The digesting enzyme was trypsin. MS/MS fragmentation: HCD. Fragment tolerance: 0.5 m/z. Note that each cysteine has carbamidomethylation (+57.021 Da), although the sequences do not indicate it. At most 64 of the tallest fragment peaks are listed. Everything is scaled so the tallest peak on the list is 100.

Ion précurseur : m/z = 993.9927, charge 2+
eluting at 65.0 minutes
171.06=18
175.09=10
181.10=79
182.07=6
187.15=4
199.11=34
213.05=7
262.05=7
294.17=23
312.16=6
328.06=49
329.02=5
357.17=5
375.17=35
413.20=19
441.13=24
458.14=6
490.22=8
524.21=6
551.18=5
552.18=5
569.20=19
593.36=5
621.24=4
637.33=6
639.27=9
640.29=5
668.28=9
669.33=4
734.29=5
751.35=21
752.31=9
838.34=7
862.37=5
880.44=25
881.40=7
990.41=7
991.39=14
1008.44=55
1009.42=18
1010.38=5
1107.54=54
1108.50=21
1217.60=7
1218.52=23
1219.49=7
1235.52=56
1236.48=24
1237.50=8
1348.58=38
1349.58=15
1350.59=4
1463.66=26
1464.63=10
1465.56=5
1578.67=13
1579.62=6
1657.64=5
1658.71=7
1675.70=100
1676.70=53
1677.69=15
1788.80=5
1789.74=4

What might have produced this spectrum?
PTLPDDIQVQENFDLSR 0.99

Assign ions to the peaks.
y14 = 1675.70; b2-H2O = 181.10; y10 = 1235.52; y8 = 1008.44; y9 = 1107.54; y14 iso1 = 1676.70; y11 = 1348.58; y3 = 375.17; b2 = 199.11; y12 = 1463.66; b8 or y7 = 880.44; y10-NH3 or b11-H2O = 1218.52; b3-H2O = 294.17; y9 iso1 = 1108.50; y6 = 751.35; y8 iso1 = 1009.42; a2 = 171.06; y11 iso1 = 1349.58; y8-NH3 = 991.39; y13 = 1578.67; y1 = 175.09; y12 iso1 = 1464.63; b7 = 752.31; b6 = 639.27; y4 = 490.22; y10-H2O = 1217.60; y14-NH3 = 1658.71; y8-H2O = 990.41; y2 = 262.05; y14^2+ = 838.34; y5 = 637.33; b3 = 312.16; y13 iso1 = 1579.62; b5 = 524.21; y15 = 1788.80; b6 iso1 = 640.29; y3-H2O = 357.17; y14-H2O = 1657.64; b6-H2O = 621.24; y15 iso1 = 1789.74; b12 = 1350.59

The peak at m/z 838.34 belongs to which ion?
m/z 838.34 corresponds to y14^2+, i.e. the last 14 residues (PDDIQVQENFDLSR), charge 2+.

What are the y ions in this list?
y1, y2, y3, y4, y5, y6, y8, y9, y10, y11, y12, y13, y14 and y15.